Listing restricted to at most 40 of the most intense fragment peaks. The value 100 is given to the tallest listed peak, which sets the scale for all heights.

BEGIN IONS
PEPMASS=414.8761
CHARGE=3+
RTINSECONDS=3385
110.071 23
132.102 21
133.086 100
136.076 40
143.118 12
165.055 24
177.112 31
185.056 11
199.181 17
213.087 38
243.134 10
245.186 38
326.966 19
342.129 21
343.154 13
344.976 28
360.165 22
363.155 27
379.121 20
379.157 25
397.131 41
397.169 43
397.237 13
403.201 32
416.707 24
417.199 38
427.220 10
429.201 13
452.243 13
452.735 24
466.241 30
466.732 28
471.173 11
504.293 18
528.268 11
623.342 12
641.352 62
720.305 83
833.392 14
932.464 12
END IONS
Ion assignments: [(132.102, "y1"), (429.201, "b4"), (528.268, "b5"), (641.352, "b6"), (427.220, "b8^2+"), (243.134, "y2-18"), (623.342, "b6-18"), (110.071, "immonium H")]
Possible identities:
1. HPGHVLPDEEL (99%)
Mass error: +1.9 ppm | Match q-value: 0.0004 | Organism: Homo sapiens | Measured neutral mass: 1241.606 Da | Residues the ladder does not order: H1-H4, P7-D8

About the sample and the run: The specimen is from Homo sapiens. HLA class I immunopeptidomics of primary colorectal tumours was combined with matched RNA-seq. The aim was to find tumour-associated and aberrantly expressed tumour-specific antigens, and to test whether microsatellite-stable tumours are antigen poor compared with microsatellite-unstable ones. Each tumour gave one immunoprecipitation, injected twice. Sample details: material: primary tumor tissue (rectum); clinical group: rectum adenocarcinoma; extract: HLA class I peptides (W6/32 immunoprecipitation). Take into account that no protease digestion was applied to these peptides. Measured on Orbitrap Ascend.